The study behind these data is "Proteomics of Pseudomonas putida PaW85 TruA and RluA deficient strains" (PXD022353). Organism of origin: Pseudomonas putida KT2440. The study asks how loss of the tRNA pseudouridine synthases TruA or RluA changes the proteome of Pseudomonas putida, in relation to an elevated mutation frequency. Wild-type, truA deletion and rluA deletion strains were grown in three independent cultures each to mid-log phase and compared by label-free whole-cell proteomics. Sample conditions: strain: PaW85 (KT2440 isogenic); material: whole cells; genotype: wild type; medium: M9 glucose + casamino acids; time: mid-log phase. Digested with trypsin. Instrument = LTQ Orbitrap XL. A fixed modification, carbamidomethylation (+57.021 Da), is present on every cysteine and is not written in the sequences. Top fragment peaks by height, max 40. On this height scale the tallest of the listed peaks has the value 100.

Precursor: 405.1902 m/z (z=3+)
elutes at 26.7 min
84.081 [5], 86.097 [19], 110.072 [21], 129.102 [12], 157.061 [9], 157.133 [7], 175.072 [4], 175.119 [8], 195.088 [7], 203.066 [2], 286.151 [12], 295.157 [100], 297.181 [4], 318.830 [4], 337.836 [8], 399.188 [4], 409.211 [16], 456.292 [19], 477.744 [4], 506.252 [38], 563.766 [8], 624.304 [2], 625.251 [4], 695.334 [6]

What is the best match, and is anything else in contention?
SDGHIDERER
Match probability: 99%

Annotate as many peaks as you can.
175.119 [y1] | 295.157 [y4 2+] | 409.211 [y6 2+] | 477.744 [y7 2+] | 318.830 [y7 3+] | 506.252 [y8 2+] | 337.836 [y8 3+] | 563.766 [y9 2+] | 203.066 [b2] | 625.251 [b6] | 286.151 [y2-H2O] | 175.072 [a2] | 399.188 [prec-H2O 3+] | 195.088 [GH internal] | 86.097 [immonium L/I] | 110.072 [immonium H]